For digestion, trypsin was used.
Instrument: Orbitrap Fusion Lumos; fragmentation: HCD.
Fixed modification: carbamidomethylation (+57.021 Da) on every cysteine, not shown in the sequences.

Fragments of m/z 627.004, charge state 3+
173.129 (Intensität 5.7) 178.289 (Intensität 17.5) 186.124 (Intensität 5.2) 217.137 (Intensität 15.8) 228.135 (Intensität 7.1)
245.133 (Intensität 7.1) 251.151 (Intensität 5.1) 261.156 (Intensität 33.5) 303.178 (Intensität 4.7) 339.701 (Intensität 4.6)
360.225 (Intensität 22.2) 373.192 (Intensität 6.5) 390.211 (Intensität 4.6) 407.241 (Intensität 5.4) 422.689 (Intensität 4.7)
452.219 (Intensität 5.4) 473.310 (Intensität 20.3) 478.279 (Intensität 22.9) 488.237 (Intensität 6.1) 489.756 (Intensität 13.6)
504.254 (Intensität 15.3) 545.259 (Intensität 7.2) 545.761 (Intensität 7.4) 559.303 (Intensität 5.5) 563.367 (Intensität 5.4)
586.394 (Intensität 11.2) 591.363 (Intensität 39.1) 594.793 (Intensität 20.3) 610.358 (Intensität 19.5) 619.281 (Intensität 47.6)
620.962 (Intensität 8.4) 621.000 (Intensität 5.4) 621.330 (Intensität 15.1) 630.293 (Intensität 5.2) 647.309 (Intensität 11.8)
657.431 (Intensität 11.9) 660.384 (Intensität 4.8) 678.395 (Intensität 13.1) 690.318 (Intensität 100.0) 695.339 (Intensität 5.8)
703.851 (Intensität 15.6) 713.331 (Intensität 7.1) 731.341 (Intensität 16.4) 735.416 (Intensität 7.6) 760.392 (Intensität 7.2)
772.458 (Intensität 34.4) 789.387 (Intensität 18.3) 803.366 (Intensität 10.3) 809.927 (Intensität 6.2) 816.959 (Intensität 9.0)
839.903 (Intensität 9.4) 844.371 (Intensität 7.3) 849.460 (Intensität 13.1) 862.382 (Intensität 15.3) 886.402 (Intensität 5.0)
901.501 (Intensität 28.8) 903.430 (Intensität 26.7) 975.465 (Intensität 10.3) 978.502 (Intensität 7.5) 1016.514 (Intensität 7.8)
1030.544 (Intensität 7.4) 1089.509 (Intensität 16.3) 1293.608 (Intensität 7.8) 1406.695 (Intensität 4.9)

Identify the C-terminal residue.
Lysine, i.e. K.

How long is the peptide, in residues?
18 residues in total.

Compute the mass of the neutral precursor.
It is 1877.990 Da, since (m/z − 1.00728) × 3 gives that value.

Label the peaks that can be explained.
y2 +NK = 261.16, y3 +V = 360.23, y4 +L = 473.31, y5 +L = 586.39, y6 +A = 657.43, y7 +D = 772.46, y8 +E = 901.50, y9 +E = 1030.54, b2 +HI = 251.15, b4 +GV = 407.24, b5 +A = 478.28, b6 +I = 591.36, b7 +S = 678.40, b7^2 = 339.70, b8 +G = 735.42, b9 +N = 849.46, b10 +E = 978.50, b10^2 = 489.76, b13 +EDA = 1293.61, b13^2 = 647.31, b14 +L = 1406.70, b14^2 = 703.85, b15^2 +L = 760.39, b16^2 +V = 809.93, b7-18 = 660.38, b11-17^2 = 545.76, b14-17^2 = 695.34, a6 = 563.37, precursor-18^3 = 621.00, precursor-17^3 = 621.33, internal GVA = 228.14

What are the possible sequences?
HIGVAISGNEEDALLVNK
How sure: high, 99%
Competing matches: none
Probable second peptide in the scan: MIQEQTMLNVADNSGAR, 3+, precursor 626.64. Ions: b2 = 245.13, y3 = 303.18, b3 = 373.19, y4 = 390.21, y5 = 504.25, y6 = 619.28, b5 = 630.29, y7 = 690.32, b6 = 731.34, y8 = 789.39, b7 = 862.38, y9 = 903.43, b8 = 975.47, y10 = 1016.51, b9 = 1089.51